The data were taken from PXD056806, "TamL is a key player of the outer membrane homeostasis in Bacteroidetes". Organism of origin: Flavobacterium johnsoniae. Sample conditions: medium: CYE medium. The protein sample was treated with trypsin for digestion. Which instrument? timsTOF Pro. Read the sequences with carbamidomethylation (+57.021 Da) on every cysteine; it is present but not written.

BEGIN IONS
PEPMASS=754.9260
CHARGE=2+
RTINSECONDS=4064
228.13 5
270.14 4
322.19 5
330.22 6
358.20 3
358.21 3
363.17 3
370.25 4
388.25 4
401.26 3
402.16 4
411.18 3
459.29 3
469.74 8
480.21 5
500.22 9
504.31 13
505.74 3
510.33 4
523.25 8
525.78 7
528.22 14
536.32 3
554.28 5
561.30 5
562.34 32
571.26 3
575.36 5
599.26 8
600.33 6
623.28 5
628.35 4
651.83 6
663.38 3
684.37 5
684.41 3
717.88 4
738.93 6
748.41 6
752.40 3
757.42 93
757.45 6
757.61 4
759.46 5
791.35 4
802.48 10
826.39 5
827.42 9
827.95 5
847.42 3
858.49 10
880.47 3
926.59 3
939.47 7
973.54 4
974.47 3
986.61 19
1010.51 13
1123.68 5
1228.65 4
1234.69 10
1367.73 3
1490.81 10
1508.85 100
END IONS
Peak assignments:
mz,ion
388.25,y3 +QIK
459.29,y4 +A
757.45,y7 +ANL
858.49,y8 +T
536.32,b4
752.40,b6 +DT
525.78,b9^2+ +ANL
561.30,b10^2+ +A
Plausible peptides:
1) KFFIDTANLAQIK 0.90
PTMs: none
Formula: C71H113N17O19
Mass error: -1.6 ppm
Explained intensity: 7%
From protein: Probable transaldolase (tal, A0A1J7BLS5)
Species: Flavobacterium johnsoniae
Precursor neutral mass: 1507.837 Da
Order not fixed by the main ion series: K1-I4, A7-L9, Q11-K13